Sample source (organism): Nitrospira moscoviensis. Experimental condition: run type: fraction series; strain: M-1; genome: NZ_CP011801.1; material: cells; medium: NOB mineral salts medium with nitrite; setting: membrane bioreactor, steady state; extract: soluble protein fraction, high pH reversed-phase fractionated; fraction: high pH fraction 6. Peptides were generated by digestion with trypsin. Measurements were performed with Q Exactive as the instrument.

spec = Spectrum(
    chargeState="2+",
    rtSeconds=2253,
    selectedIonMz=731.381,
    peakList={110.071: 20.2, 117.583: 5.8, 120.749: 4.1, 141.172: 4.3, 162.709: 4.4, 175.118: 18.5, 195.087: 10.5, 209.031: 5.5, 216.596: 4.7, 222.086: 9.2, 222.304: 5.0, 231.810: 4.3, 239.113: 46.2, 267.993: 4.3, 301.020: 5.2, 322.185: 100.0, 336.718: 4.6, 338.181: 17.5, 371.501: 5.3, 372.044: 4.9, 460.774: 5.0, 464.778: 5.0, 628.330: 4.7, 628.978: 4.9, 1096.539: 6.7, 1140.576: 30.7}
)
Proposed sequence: THVFSTVRPDFR, probability 90%
Chemical formula: C66H100N20O18
Theoretical neutral mass: 1460.7524 Da
Bond coverage: 4 of 11
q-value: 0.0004
From protein: UDP-2,3-diacylglucosamine pyrophosphatase (NITMOv2_3535, A0A0K2GH48)
Position in protein: 87-98
Neutral mass: 1460.747 Da
Peak assignments: 110.07 H immonium; 175.12 y1; 239.11 b2; 322.19 y2; 338.18 b3; 1140.58 b10